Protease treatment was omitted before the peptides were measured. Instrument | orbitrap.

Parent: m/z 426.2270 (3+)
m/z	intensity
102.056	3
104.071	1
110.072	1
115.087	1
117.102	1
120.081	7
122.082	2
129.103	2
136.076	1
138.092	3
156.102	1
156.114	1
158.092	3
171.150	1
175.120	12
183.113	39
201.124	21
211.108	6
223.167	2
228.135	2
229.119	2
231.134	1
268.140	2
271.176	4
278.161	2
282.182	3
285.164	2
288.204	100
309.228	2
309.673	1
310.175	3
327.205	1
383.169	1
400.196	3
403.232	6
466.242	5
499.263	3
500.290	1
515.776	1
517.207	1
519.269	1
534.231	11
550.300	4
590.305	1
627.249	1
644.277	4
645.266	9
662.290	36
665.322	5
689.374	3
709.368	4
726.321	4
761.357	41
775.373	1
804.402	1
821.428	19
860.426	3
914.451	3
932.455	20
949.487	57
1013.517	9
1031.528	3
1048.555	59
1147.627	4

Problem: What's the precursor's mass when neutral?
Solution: 1275.659 Da, which is the difference m/z − 1.00728 multiplied by 3.

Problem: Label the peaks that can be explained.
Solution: 175.120 y1+ +R, 288.204 y2+ +L, 403.232 y3+ +D, 550.300 y4+ +F, 665.322 y5+ +D, 821.428 y6+ +R, 949.487 y7+ +Q, 1048.555 y8+ +V, 1147.627 y9+ +V, 229.119 b2+ +EV, 158.092 y1-NH3+, 271.176 y2-NH3+, 804.402 y6-NH3+, 932.455 y7-NH3+, 466.242 y7-H2O++, 1031.528 y8-NH3+, 515.776 y8-H2O++, 211.108 b2-H2O+, 310.175 b3-H2O+, 709.368 b6-H2O+, 102.056 a1+, 201.124 a2+, 228.135 internal-VQ, 327.205 internal-VVQ, 400.196 internal-QRD, 499.263 internal-VQRD, 534.231 internal-RDFD, 120.081 F immonium

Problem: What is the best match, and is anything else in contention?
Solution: EVVQRDFDLR (99%)

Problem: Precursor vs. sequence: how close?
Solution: Error +1.6 ppm vs. calculated m/z 426.2263.